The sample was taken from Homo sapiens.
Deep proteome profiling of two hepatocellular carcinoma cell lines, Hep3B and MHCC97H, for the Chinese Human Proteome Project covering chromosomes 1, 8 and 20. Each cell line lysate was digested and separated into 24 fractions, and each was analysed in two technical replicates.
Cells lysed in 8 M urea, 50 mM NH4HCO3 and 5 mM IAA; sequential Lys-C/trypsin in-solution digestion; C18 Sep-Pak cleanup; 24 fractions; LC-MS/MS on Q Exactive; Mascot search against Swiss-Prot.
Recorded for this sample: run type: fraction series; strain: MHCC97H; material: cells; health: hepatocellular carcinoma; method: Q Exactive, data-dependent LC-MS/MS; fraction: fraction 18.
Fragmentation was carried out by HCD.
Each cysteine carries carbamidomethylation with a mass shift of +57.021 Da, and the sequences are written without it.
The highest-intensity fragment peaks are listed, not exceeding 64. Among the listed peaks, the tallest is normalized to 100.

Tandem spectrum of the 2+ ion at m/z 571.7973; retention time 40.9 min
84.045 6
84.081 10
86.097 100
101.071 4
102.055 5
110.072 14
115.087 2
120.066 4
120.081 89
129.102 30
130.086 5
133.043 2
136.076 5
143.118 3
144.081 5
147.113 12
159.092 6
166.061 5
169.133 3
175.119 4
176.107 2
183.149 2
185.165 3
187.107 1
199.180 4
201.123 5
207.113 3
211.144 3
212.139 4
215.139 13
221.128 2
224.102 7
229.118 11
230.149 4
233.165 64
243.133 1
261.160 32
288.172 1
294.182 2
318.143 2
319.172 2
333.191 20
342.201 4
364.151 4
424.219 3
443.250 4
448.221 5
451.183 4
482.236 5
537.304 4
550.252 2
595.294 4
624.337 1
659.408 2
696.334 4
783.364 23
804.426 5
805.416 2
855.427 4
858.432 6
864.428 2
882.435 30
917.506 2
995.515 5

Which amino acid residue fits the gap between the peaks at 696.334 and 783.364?
A difference of 87.030 is observed; it matches serine (S), residue mass 87.032.

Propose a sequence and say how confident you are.
FLVSTFDWK, probability 99%

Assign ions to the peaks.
{"immonium K-17": 84.08, "immonium L/I": 86.10, "immonium F": 120.08, "y1-18": 129.10, "y1-17": 130.09, "y1": 147.11, "immonium W": 159.09, "internal-VS": 187.11, "a2": 233.17, "b2": 261.16, "y2": 333.19, "internal-TFD": 364.15, "y3": 448.22, "internal-STFD": 451.18, "y5": 696.33, "y6": 783.36, "y7-18": 864.43, "y7": 882.44, "y8": 995.52}

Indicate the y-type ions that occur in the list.
y1, y2, y3, y5, y6, y7 and y8.

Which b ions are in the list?
b2.

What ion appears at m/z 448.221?
Peak m/z 448.221 -> y3: the last 3 residues (DWK), charge 1+.

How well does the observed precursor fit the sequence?
The error is -0.7 ppm relative to the theoretical m/z of 571.7977.